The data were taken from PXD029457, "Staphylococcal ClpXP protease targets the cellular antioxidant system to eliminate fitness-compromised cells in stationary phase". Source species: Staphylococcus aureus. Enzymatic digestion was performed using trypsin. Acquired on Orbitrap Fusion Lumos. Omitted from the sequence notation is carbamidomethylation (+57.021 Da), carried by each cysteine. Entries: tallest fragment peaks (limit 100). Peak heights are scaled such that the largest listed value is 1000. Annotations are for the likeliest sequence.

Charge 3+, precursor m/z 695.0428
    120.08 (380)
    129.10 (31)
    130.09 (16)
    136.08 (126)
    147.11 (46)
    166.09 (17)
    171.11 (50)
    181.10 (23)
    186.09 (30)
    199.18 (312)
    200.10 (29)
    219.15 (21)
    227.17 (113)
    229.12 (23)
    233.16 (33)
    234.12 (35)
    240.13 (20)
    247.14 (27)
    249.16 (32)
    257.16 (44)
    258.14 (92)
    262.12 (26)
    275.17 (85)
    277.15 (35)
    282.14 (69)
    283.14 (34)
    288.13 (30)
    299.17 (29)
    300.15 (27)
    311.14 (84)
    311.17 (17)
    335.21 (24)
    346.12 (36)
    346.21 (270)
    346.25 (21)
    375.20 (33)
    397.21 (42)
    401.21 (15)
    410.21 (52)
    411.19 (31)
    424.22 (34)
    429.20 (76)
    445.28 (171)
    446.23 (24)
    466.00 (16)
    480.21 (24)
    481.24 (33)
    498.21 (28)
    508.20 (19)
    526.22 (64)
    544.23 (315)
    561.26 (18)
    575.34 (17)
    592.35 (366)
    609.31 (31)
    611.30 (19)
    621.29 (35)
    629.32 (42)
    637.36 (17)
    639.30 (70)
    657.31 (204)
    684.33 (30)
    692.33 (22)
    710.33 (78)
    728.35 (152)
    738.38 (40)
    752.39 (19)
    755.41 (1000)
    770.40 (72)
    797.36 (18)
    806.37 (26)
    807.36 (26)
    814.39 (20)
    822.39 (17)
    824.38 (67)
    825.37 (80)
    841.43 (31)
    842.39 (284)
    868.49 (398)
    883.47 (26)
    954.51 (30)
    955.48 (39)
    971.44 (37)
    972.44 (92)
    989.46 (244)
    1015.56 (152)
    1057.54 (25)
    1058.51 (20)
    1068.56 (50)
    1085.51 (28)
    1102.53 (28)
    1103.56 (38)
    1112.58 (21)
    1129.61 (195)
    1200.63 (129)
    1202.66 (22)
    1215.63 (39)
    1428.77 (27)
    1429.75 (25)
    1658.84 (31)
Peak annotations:
y1 +K: 147.11
y2 +Q: 275.17
y3 +A: 346.21
y4 +V: 445.28
y5 +F: 592.35
y6 +Y: 755.41
y7 +L: 868.49
y8 +F: 1015.56
y9 +N: 1129.61
y10 +A: 1200.63
y12 +DL: 1428.77
y14 +TE: 1658.84
b2 +LL: 227.17
b7: 770.40
b8 +L: 883.47
b9 +A: 954.51
b10 +N: 1068.56
b11 +F: 1215.63
y1-H2O: 129.10
y1-NH3: 130.09
y2-H2O: 257.16
y2-NH3: 258.14
y6-NH3: 738.38
y9-NH3: 1112.58
b6-H2O: 637.36
b7-H2O: 752.39
a2: 199.18
internal VA: 171.11
internal AN: 186.09
internal AQ: 200.10
internal FV-CO: 219.15
internal DL: 229.12
internal NF-CO: 234.12
internal FV: 247.14
internal LY-CO: 249.16
internal NF: 262.12
internal LY: 277.15
internal PTT-H2O: 282.14
internal YF-CO: 283.14
internal LAN: 299.17
internal PTT: 300.15
internal YF: 311.14
internal TED: 346.12
internal NFL: 375.20
internal YFV: 410.21
internal FLY: 424.22
internal PTTE: 429.20
internal YFVA: 481.24
internal PTTED: 544.23
internal PTTEDL: 657.31
immonium F: 120.08
immonium Y: 136.08
Top candidate: LLPTTEDLANFLYFVAQK
Match confidence: 99%
Elemental formula: C99H151N21O28; Calculated mass: 2082.1037 Da; Precursor mass error: +1.4 ppm; Matched intensity: 73%; Backbone bonds with an ion: 14 of 17; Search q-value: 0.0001; Peptide ends: one end was not made by the enzyme